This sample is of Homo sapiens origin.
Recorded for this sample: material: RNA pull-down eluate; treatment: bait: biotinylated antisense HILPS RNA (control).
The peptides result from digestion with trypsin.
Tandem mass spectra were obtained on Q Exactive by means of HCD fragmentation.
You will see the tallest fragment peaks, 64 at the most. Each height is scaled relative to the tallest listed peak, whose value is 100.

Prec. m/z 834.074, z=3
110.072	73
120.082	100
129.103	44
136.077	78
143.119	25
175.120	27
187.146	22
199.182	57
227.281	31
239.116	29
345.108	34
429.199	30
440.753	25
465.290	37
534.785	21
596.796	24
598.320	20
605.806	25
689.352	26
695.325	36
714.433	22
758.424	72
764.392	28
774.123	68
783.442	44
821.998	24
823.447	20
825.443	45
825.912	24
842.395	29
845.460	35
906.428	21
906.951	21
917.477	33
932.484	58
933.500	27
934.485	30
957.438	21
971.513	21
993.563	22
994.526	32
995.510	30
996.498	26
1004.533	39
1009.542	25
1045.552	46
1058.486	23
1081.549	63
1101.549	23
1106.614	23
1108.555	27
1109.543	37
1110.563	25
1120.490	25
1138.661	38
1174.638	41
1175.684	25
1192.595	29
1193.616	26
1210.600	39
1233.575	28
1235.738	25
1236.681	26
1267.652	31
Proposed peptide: RFQAQTLGTTYIYDFPEM(ox)FR (90%)
Mods: oxidation on M18 | Elemental formula: C115H166N28O33S | Calculated mass: 2499.1893 Da | Observed mass: 2499.200 Da
Peaks accounted for: F immonium at 120.082, Y immonium at 136.077, y1 at 175.120, y5 at 695.325, y6 at 842.395, b7 at 845.460, y8 at 1120.490, y9 at 1233.575, b11 at 1267.652